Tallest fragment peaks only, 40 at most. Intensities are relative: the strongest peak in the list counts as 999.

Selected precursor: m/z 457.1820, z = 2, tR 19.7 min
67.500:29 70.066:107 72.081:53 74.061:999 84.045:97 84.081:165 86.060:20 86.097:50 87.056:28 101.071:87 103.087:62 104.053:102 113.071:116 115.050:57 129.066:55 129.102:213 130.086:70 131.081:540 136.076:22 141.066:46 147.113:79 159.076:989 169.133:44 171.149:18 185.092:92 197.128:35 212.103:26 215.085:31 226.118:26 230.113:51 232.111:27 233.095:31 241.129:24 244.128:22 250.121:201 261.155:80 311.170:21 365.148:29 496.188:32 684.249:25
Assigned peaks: 74.061 (a1); 84.081 (K-NH3 immonium); 101.071 (internal-GA-CO); 104.053 (M immonium); 129.066 (internal-GA); 129.102 (y1-H2O); 130.086 (y1-NH3); 131.081 (a2); 141.066 (b2-H2O); 147.113 (y1); 159.076 (b2); 212.103 (b3-H2O); 230.113 (b3); 232.111 (y2-H2O); 233.095 (y2-NH3); 250.121 (y2); 365.148 (y3); 496.188 (y4); 684.249 (y6)
Assignment: TGAGMMDCK
Reliability: 99%
Mods: none; Matched intensity: 78%; Backbone bonds with an ion: 6 of 8; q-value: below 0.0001; Precursor neutral mass: 912.349 Da; Order taken from the database: T1-G2, G4-M5

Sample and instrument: The sample analysed here came from Priestia megaterium NBRC 15308 = ATCC 14581. Conditions of this sample: strain: NBRC 15308 (ATCC 14581). The protease used was trypsin. The data come from Q Exactive.